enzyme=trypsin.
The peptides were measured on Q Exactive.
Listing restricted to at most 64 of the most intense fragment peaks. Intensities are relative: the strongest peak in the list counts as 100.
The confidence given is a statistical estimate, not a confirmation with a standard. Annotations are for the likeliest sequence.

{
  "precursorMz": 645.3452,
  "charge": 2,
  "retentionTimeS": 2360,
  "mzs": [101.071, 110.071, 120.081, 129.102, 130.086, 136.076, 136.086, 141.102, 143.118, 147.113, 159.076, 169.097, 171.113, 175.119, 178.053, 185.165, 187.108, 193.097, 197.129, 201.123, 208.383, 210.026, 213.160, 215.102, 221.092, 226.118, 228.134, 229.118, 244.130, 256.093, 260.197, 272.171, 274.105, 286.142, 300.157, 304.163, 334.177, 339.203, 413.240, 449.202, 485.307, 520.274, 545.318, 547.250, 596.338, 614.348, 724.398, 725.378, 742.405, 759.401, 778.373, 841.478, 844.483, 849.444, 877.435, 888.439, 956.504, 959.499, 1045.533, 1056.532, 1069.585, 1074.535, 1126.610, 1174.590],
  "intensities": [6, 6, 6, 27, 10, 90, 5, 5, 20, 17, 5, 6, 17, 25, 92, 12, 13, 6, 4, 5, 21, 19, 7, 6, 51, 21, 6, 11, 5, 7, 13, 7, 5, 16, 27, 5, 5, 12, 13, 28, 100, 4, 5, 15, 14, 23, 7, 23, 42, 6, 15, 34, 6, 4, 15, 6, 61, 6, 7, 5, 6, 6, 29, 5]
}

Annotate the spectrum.
147.11 (y1 +K) | 260.20 (y2 +I) | 485.31 (y4 +PQ) | 614.35 (y5 +E) | 742.41 (y6 +Q) | 841.48 (y7 +V) | 956.50 (y8 +D) | 1069.59 (y9 +L) | 1126.61 (y10 +G) | 221.09 (b2 +YG) | 334.18 (b3 +L) | 449.20 (b4 +D) | 129.10 (y1-H2O) | 130.09 (y1-NH3) | 596.34 (y5-H2O) | 724.40 (y6-H2O) | 725.38 (y6-NH3) | 193.10 (a2) | 143.12 (int(GL-CO)) | 171.11 (int(GL)) | 187.11 (int(DV-CO)) | 201.12 (int(LD-CO)) | 215.10 (int(DV)) | 226.12 (int(PQ)) | 228.13 (int(VQ)) | 229.12 (int(LD)) | 286.14 (int(GLD)) | 339.20 (int(PQI)) | 101.07 (imm(Q)) | 136.08 (imm(Y))

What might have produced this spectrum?
  YGLDVQEPQIK (0.90)
Looks chimeric with: YLTRDEVPAEIVENER (3+), giving 175.12 (y1) | 304.16 (y2) | 547.25 (y4) | 759.40 (y6) | 778.37 (b6) | 877.44 (b7) | 888.44 (y7) | 1045.53 (b9) | 1056.53 (y9)